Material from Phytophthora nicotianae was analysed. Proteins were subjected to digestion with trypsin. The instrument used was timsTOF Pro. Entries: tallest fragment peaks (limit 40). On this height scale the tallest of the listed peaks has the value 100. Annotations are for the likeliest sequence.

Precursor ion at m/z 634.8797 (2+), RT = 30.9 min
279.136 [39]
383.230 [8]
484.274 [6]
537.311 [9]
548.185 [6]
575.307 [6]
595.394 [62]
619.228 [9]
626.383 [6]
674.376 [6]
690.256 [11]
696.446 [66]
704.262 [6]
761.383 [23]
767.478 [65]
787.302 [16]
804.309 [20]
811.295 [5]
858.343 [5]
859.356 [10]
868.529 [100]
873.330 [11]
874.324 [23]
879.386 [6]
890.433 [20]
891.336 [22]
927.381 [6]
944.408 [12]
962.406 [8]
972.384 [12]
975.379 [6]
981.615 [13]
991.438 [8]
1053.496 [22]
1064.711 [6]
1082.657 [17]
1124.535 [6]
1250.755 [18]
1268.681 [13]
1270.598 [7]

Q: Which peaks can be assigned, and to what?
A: 595.394 (y5) | 696.446 (y6 +T) | 767.478 (y7 +A) | 868.529 (y8 +T) | 981.615 (y9 +L) | 1082.657 (y10 +T) | 674.376 (b7) | 383.230 (b4-H2O) | 484.274 (b5-H2O)

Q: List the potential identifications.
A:
* SVTLTATPPLLR	near certain